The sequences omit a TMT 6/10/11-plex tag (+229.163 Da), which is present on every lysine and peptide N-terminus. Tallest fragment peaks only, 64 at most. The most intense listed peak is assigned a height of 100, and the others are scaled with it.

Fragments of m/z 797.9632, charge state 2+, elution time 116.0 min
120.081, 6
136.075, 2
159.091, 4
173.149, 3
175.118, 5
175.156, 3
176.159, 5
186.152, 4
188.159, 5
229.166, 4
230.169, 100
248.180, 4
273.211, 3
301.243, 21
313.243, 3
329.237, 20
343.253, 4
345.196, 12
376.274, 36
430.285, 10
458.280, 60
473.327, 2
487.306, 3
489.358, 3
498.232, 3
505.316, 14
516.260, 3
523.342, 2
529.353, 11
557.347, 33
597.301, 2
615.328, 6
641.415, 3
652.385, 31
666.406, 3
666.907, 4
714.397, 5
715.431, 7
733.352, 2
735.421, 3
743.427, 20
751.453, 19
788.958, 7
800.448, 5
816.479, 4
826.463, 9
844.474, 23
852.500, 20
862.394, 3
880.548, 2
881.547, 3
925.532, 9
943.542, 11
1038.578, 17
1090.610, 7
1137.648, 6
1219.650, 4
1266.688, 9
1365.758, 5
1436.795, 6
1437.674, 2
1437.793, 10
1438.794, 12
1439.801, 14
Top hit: VEVWTVFEK
Est. probability: 0.99
Elemental formula: C71[13C]8H121N13[15N]2O19
Theoretical neutral mass: 1593.9172 Da
Precursor mass error: -3.4 ppm
Bonds covered: 8 of 8
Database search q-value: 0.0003
Protein match: RNA helicase aquarius (salsa, Q7KSN8)
Protein positions: 121-129
Taxon: Drosophila melanogaster
Measured neutral mass: 1593.912 Da
Assigned peaks: y1 at 376.27, y2 at 505.32, y3 at 652.39, y4 at 751.45, y5 at 852.50, y6 at 1038.58, y7 at 1137.65, y8 at 1266.69, b1 at 329.24, b2 at 458.28, b3 at 557.35, b4 at 743.43, b5 at 844.47, b6 at 943.54, b7 at 1090.61, b8 at 1219.65, y2-H2O at 487.31, b5-H2O at 826.46, b6-H2O at 925.53, a1 at 301.24, a2 at 430.29, a3 at 529.35, a4 at 715.43, a5 at 816.48, parent-H2O++ at 788.96, imm F at 120.08, imm W at 159.09, intact tag at 230.17

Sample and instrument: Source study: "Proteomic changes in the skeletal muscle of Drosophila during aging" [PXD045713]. The sample was obtained from Drosophila melanogaster. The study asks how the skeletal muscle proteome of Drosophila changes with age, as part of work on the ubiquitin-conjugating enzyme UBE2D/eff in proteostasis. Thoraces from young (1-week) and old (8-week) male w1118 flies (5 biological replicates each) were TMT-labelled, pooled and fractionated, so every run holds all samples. Experimental condition: run type: fraction series; strain: w1118; material: thorax (skeletal muscle), male; mixed conditions: age 1 week and 8 weeks; fraction: 4. Digest: trypsin. Precursors were fragmented using HCD; instrument: Orbitrap Fusion.